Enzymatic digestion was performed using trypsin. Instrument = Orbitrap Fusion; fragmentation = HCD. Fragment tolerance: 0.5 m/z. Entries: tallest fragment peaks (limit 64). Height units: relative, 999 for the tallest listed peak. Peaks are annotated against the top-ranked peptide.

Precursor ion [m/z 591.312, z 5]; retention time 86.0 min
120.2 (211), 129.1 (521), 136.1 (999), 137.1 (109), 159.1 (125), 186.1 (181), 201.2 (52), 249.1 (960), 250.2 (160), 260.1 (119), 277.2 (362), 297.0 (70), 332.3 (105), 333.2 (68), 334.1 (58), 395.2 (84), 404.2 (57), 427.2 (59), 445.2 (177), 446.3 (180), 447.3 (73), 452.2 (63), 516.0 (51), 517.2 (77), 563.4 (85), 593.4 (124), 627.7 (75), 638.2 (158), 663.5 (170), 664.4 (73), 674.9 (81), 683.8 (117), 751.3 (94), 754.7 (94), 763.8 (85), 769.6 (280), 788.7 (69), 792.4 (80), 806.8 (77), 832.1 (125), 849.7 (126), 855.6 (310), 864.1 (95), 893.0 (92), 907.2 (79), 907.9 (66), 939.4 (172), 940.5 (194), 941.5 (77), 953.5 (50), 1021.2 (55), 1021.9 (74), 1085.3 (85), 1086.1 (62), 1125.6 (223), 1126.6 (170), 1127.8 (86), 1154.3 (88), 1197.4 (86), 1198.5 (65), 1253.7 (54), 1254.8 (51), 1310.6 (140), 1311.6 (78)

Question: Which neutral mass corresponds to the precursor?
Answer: That works out to 2951.524 Da: (m/z − 1.00728) × 5.

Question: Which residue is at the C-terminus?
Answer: K = lysine.

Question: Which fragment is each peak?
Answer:
120.2 immonium F
129.1 y1-H2O
136.1 immonium Y
249.1 a2
260.1 y2
277.2 b2
332.3 y6^2+
427.2 y4-H2O
445.2 y4
563.4 y10^2+
663.5 y6
664.4 y6 M+1
683.8 y12^2+
769.6 y20^3+
792.4 y7
855.6 y23^3+ or b23^3+
907.2 y16^2+
939.4 y8
1021.2 y18^2+
1085.3 y19^2+
1125.6 y10
1126.6 y10 M+1
1253.7 y11

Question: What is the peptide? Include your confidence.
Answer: IYIASVHQDLSDEDIKSVFEAFGKIK, 0.99

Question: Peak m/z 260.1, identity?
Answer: At m/z 260.1: y2, corresponding to the last 2 residues (IK), charge 1+.

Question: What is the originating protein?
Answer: RRM domain-containing protein (XELAEV_18032548mg, A0A974CQ70), residues 212 to 237 (other genes whose proteins hold it: 1).